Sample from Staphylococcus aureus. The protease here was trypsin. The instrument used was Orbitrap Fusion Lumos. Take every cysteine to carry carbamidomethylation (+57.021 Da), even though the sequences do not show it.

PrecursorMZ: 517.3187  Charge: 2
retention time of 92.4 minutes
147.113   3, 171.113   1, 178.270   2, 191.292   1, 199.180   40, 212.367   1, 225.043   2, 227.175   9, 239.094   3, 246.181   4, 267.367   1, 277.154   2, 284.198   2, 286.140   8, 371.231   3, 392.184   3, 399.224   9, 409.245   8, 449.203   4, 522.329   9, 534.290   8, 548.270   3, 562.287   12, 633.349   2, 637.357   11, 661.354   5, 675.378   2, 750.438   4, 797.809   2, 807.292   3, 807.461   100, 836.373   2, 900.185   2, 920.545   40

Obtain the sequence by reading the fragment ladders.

Precursor neutral mass is 1032.623 Da (m/z 517.3187, charge state 2+).

y series | from C-terminus | start H2O + H+ (19.018):
y1 147.113: +128.095 = K
y2 246.181: +99.068 = V
y3 409.245: +163.064 = Y
y4 522.329: +113.084 = L/I
y5 637.357: +115.028 = D
y6 750.438: +113.081 = L/I
y7 807.461: +57.023 = G
y8 920.545: +113.084 = L/I
Spacing between the final y ion and MH+: 113.09 = L/I

b ions: N-terminus first, starting mass one proton (1.007):
b2 227.175: +226.168 = tentatively L/I + L/I
b3 284.198: +57.023 = G

Record: peptide ILGIDLYVK, matched; mass 1032.622 Da, calculated. The masses do not tell L from I, so that choice is not read from the ladders.

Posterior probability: 0.99
Peak annotations: 147.113 (y1+) | 246.181 (y2+) | 409.245 (y3+) | 522.329 (y4+) | 637.357 (y5+) | 750.438 (y6+) | 807.461 (y7+) | 920.545 (y8+) | 227.175 (b2+) | 284.198 (b3+) | 199.180 (a2+) | 171.113 (int(LG)) | 277.154 (int(LY)) | 286.140 (int(GID)) | 392.184 (int(DLY)) | 399.224 (int(LGID))